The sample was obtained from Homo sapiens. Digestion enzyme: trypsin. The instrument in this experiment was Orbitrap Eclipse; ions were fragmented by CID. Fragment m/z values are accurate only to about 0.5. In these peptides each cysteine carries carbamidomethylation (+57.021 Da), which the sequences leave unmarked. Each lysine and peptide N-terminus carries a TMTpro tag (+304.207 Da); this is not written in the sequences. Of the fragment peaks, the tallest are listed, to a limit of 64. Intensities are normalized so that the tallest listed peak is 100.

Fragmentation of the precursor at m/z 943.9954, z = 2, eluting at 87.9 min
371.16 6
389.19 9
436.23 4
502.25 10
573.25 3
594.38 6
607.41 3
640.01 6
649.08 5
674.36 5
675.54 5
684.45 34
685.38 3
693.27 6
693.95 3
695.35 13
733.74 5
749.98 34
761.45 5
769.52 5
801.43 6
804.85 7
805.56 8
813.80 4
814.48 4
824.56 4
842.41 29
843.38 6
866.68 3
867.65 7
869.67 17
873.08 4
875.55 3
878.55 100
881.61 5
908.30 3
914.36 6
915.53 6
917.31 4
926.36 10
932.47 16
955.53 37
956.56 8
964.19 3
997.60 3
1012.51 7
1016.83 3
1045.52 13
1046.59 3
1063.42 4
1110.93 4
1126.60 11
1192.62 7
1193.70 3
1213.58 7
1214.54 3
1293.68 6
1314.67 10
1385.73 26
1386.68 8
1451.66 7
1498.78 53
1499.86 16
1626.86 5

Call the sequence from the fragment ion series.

The precursor m/z of 943.9954 at charge 2+ translates to a neutral mass of 1885.976 Da.

y ladder, read from the C-terminal end, beginning with water plus a proton (19.018):
y 389.19: +370.17 = residues left unassigned
y 502.25: +113.06 = L/I
y 573.25: +71.00 = A
y 674.36: +101.11 = T
y 761.45: +87.09 = S
y 875.55: +114.10 = N
y 932.47: +56.92 = G
y 1045.52: +113.05 = L/I
y 1192.62: +147.10 = F
y 1293.68: +101.06 = T
y 1451.66: +157.98 = a gap that fits A + S, or G + T (order open)
Gap between the last y ion and the whole peptide (MH+): 435.32 = M with the terminal +304.21

Reading the b ions from the N-terminus, with a proton (1.007) as the start:
b1 436.23: +435.22 = M with the terminal +304.21
b3 594.38: +158.15 = a gap that fits A + S, or G + T (order open)
b4 695.35: +100.97 = T
b5 842.41: +147.06 = F
b6 955.53: +113.12 = L/I
b7 1012.51: +56.98 = G
b8 1126.60: +114.09 = N
b9 1213.58: +86.98 = S
b10 1314.67: +101.09 = T
b11 1385.73: +71.06 = A
b12 1498.78: +113.05 = L/I
b13 1626.86: +128.08 = Q
What is left from the last b ion to MH+ less water: 242.11 = a gap that fits E + L/I, or N + Q (order open)

Combined: M<158.15>TFLGNSTALQ<242.11>. These steps give only the mass of each gap. L = Leu or Ile.

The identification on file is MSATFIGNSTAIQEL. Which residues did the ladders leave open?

158.15: SA, 158.069 by calculation
242.11: EL, 242.127 by calculation
The whole peptide comes to 1885.978 Da, against 1885.976 measured.

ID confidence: 0.99
Ion assignments: [(371.16, "y3-H2O"), (389.19, "y3"), (436.23, "b1"), (502.25, "y4"), (573.25, "y5"), (594.38, "b3"), (674.36, "y6"), (695.35, "b4"), (761.45, "y7"), (814.48, "a5"), (824.56, "b5-H2O"), (842.41, "b5"), (843.38, "b5 isotope"), (875.55, "y8"), (914.36, "y9-H2O"), (932.47, "y9"), (955.53, "b6"), (956.56, "b6 isotope"), (1012.51, "b7"), (1045.52, "y10"), (1046.59, "y10 isotope"), (1126.60, "b8"), (1192.62, "y11"), (1193.70, "y11 isotope"), (1213.58, "b9"), (1214.54, "b9 isotope"), (1293.68, "y12"), (1314.67, "b10"), (1385.73, "b11"), (1386.68, "b11 isotope"), (1451.66, "y14"), (1498.78, "b12"), (1499.86, "b12 isotope"), (1626.86, "b13")]